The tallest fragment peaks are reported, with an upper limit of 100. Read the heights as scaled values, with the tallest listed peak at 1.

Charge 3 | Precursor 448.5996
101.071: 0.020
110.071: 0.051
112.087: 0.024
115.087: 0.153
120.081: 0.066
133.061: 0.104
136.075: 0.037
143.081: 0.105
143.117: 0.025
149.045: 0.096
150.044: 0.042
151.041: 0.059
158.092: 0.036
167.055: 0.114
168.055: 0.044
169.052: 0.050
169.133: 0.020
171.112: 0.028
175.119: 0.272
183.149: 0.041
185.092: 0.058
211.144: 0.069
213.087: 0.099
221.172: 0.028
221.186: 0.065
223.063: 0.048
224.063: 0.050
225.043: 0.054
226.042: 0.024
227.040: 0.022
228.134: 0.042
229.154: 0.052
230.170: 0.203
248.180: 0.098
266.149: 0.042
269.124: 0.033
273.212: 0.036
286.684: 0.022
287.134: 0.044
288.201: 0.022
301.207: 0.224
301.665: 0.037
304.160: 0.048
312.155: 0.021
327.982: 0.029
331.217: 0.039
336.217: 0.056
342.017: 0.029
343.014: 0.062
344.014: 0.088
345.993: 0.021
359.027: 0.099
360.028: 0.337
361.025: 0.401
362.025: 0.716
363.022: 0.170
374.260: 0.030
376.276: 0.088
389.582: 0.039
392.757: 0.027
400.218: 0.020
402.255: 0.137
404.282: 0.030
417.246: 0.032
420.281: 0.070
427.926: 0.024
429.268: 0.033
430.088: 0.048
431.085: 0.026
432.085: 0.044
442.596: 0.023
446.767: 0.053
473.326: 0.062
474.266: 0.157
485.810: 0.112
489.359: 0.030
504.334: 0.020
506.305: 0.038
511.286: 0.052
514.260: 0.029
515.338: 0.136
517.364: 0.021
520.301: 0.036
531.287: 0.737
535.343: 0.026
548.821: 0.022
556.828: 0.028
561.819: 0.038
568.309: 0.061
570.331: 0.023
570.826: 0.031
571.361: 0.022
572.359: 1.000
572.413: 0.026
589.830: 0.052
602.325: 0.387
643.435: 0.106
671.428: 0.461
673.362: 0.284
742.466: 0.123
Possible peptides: {"[TMT6plex]-TALGVAAGGLER": "99%"}
PTMs: a TMT 6/10/11-plex tag on the N-terminus | Elemental formula: C55[13C]4H103N16[15N]O18 | Calculated mass: 1342.7772 Da | Explained intensity: 49% | Bonds covered: 11 of 11 | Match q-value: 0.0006 | Protein match: Adenylosuccinate lyase (DQK91_03255, A0A6P1ZMV8) | Protein's organism: Oceanidesulfovibrio marinus | Observed mass: 1342.777 Da | Termini: one end was not made by the enzyme | Order taken from the database: none
Ions assigned:
ion	m/z
immonium R-NH3	112.087
internal AA-CO	115.087
internal AA	143.081
internal LG-CO	143.117
y_1-NH3	158.092
internal LG	171.112
y_1	175.119
internal GVA	228.134
intact tag	230.170
y_5²⁺	266.149
y_2-NH3	287.134
y_6²⁺	301.665
y_2	304.160
b_1	331.217
a_2	374.260
y_3-NH3	400.218
b_2	402.255
y_3	417.246
precursor-H2O³⁺	442.596
y_4	474.266
y_5-NH3	514.260
b_3	515.338
y_5	531.287
b_4	572.359
y_6	602.325
a_5	643.435
b_5	671.428
y_7	673.362
b_6	742.466

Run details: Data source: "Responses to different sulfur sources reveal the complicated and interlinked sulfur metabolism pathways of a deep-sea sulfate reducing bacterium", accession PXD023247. Species sampled: Oceanidesulfovibrio marinus. Enzyme used for proteolysis: trypsin. Setup: Q Exactive Plus, HCD.